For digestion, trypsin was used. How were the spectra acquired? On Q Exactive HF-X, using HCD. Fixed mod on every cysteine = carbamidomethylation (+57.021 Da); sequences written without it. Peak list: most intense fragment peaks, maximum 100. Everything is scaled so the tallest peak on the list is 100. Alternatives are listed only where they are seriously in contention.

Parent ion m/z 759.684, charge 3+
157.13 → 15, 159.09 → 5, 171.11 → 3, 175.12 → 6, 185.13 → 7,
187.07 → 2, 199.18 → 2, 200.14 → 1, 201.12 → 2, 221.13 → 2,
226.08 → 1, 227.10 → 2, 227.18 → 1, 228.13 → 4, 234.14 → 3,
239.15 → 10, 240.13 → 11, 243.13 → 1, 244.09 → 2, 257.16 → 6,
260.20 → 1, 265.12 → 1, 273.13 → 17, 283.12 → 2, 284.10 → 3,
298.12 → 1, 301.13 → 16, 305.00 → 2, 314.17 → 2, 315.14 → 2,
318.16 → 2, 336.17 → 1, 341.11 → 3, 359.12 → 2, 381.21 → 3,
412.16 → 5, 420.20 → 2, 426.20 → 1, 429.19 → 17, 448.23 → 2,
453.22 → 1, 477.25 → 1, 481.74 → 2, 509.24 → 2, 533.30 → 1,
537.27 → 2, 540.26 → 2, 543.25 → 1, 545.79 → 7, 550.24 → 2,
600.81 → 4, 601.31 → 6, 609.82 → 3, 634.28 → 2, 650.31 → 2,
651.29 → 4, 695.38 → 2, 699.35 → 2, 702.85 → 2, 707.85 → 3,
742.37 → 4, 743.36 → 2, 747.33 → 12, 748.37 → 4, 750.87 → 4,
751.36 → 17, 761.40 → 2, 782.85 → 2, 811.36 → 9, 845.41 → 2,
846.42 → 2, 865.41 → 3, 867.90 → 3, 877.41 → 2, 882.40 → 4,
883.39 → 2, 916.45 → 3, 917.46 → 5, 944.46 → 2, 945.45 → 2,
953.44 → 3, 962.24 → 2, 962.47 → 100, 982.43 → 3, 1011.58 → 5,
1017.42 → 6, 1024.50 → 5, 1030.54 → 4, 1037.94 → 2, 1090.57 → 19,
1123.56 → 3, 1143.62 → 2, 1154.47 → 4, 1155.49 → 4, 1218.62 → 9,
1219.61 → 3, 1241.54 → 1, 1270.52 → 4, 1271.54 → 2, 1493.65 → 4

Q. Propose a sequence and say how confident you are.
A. AIENDLGAPELHGGDYEDFSK
Estimated probability: 99%

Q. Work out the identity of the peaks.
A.
157.13  a2
185.13  b2
234.14  y2
314.17  b3
381.21  y3
543.25  b5
634.28  y11^2
650.31  b13-H2O^2
747.33  y13^2
782.85  y14^2
811.36  y15^2
867.90  y16^2
882.40  b17-H2O^2
982.43  y18^2
1017.42  y9
1037.94  y19-H2O^2
1123.56  b11
1154.47  y10
1155.49  y10 iso1
1493.65  y13

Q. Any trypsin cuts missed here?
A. Missed sites: 0.

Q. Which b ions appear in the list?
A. b2, b3, b5 and b11.

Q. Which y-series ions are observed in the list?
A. y2, y3, y9, y10, y11, y13, y14, y15, y16 and y18.